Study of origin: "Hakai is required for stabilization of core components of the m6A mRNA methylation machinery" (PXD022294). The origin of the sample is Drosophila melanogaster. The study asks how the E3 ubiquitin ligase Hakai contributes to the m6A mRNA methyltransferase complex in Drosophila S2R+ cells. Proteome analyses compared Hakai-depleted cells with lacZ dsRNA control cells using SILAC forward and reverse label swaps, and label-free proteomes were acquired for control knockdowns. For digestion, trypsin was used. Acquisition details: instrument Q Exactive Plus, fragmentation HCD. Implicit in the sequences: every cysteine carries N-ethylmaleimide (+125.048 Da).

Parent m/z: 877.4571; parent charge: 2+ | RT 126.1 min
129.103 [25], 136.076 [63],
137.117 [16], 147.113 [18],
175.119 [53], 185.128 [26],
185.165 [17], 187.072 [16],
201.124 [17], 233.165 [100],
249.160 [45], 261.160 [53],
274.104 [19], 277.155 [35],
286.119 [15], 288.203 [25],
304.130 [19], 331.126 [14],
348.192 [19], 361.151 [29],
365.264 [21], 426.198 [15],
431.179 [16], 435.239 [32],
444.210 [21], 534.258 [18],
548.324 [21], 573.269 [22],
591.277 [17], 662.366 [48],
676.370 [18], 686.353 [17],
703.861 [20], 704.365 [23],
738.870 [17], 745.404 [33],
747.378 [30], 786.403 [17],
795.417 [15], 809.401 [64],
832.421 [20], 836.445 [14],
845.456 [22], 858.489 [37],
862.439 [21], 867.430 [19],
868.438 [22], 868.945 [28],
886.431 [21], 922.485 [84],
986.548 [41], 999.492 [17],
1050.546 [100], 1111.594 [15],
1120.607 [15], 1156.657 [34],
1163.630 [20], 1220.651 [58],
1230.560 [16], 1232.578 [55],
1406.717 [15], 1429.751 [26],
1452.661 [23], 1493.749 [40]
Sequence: FLSGEGLQLM(ox)NLM(ox)LR
Confidence: confident
Close rivals: none
Elemental formula: C76H128N20O23S2
Error: +5.3 ppm
Bonds covered: 12 of 14
Source protein: LD41978p (Dmel\CG11964, Q9VHJ7)
Location: 354-368
Protein's organism: Drosophila melanogaster
Interpreted peaks:
175.119	y1
187.072	internal GE
201.124	internal LS
233.165	a2
261.160	b2
274.104	internal SGE
288.203	y2
331.126	internal SGEG
348.192	b3
435.239	y3
534.258	b5
548.324	y4
573.269	b6-H2O
591.277	b6
662.366	y5
676.370	a7
686.353	b7-H2O
703.861	y12(2+)
704.365	b7
738.870	y13-NH3(2+)
745.404	y6-CH4SO
747.378	y13(2+)
809.401	y6
832.421	b8
845.456	p-CH4SO(2+)
858.489	y7-CH4SO
868.945	p-NH3(2+)
922.485	y7
986.548	y8-CH4SO
1050.546	y8
1156.657	y10-CH4SO
1163.630	y9
1220.651	y10
1406.717	y12
1429.751	y13-CH4SO
1493.749	y13